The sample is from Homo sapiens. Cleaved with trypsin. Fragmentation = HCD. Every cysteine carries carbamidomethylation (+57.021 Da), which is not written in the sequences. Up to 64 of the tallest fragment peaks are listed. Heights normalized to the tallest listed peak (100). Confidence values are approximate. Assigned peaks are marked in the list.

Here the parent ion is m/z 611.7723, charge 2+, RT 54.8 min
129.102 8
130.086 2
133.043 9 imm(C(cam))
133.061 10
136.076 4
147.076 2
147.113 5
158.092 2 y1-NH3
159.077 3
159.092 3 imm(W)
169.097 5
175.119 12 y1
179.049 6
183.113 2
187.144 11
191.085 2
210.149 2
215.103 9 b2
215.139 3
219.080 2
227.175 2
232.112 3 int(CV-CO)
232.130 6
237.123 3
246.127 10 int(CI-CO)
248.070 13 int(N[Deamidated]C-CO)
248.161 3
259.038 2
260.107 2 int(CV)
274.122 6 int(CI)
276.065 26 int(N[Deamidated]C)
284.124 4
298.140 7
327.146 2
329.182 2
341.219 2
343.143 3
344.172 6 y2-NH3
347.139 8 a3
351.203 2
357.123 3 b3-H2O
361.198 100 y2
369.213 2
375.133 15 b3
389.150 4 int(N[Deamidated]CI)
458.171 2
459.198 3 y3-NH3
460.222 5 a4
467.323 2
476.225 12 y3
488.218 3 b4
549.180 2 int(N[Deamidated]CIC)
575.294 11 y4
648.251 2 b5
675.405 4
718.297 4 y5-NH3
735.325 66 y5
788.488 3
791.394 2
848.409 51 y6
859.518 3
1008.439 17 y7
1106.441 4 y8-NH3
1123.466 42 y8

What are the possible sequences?
1) VN[Deamidated]CICVDWR | 99%

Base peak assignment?
m/z 361.198, ion y2, the last 2 residues (WR), charge 1+.

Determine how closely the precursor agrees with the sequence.
m/z calculated: 611.7708. Resulting error: +2.4 ppm.

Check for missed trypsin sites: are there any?
It has none.